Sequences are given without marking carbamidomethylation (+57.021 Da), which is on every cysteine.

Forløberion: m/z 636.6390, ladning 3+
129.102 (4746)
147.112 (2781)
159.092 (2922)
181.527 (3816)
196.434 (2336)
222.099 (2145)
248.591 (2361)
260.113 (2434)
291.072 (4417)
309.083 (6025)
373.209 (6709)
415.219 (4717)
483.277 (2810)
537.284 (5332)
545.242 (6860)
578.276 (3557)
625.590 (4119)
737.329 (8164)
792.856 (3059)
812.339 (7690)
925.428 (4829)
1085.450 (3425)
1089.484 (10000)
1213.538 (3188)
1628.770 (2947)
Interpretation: VTVDYIQPENNDFPEK
Estimated confidence: very likely, 90%
Modified residues: none
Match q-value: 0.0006
Order not shown by the fragments: V1-D4, I6-Q7, P8-F13, P14-E15
Marked peaks:
129.102 (4746) = y1-H2O
147.112 (2781) = y1
159.092 (2922) = unknown
181.527 (3816) = unknown
196.434 (2336) = unknown
222.099 (2145) = unknown
248.591 (2361) = unknown
260.113 (2434) = unknown
291.072 (4417) = unknown
309.083 (6025) = unknown
373.209 (6709) = y3
415.219 (4717) = b4
483.277 (2810) = unknown
537.284 (5332) = unknown
545.242 (6860) = y9 2+
578.276 (3557) = b5
625.590 (4119) = unknown
737.329 (8164) = unknown
792.856 (3059) = unknown
812.339 (7690) = unknown
925.428 (4829) = unknown
1085.450 (3425) = unknown
1089.484 (10000) = y9
1213.538 (3188) = unknown
1628.770 (2947) = unknown

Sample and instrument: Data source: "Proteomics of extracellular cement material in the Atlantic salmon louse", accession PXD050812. The analysed material came from Lepeophtheirus salmonis. Recorded for this sample: material: cement (egg string material); time: adult female; extract: SDS-PAGE gel band at 100 kDa. Enzyme: trypsin. Fragment spectra were generated by HCD and measured on Orbitrap Eclipse.